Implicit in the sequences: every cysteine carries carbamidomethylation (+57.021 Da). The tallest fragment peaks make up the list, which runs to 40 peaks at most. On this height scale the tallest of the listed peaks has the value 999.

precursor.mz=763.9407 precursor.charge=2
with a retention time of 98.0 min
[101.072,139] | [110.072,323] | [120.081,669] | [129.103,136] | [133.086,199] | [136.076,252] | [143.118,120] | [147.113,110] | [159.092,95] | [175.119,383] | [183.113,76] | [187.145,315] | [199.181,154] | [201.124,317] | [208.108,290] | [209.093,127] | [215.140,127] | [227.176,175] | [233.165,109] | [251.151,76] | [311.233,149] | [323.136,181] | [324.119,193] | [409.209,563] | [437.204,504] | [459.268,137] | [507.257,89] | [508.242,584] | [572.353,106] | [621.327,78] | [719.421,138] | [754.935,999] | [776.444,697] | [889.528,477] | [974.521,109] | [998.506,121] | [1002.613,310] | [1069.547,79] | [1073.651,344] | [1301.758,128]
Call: QPDIALLGFLGVQR, probability 0.99
Elemental formula: C70H115N19O19; Calculated monoisotopic mass: 1525.8617 Da; Error: +3.4 ppm; Explained intensity: 68%; Protein: Alsin (ALS2, Q96Q42); Taxon: Homo sapiens
Ion assignments:
175.12: y1
459.27: y4
572.35: y5
719.42: y6
776.44: y7
889.53: y8
1002.61: y9
1073.65: y10
1301.76: y12
208.11: b2-H2O
209.09: b2-NH3
323.14: b3-H2O
324.12: b3-NH3
437.20: b4-NH3
507.26: b5-H2O
508.24: b5-NH3
621.33: b6-NH3
101.07: a1
754.94: parent-H2O^2
199.18: int. LL-CO
227.18: int. LL
120.08: imm. F

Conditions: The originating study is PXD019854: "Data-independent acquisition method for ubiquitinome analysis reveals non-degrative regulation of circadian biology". The sample was prepared from Homo sapiens. Conditions of this sample: strain: U2OS; material: cells; treatment: MG132 (proteasome inhibitor); dose: 10 µM; time: 4 h; medium: DMEM with 10% fetal bovine serum; extract: diGly (K-ε-GG) antibody enrichment; fraction: pool P2. The sample was digested using trypsin. Fragmentation was carried out by HCD, with Q Exactive as the instrument.